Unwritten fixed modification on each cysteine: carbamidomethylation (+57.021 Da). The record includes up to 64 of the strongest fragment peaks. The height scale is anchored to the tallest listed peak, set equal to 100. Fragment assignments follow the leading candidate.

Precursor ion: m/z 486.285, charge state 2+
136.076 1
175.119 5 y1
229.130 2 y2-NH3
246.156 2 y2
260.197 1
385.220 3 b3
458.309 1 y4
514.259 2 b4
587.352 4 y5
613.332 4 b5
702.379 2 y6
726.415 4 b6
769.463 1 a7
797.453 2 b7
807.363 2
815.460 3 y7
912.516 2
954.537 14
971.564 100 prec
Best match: RLDEVIAR
Chance of being right: 99%
Formula: C41H74N14O13; Theoretical neutral mass: 970.5560 Da; Bond coverage: 7 of 7; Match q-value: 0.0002; Protein: Rho guanine nucleotide exchange factor 1-like isoform X1 (LOC113497288, A0A7E5VW62); Residues: 596-603; Measured neutral mass: 970.555 Da

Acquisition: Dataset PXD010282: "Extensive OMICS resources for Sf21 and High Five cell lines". The study's record names Spodoptera frugiperda and Trichoplusia ni. enzyme=trypsin. Processing: isotope clusters collapsed and converted to charge 1; other peaks left as measured.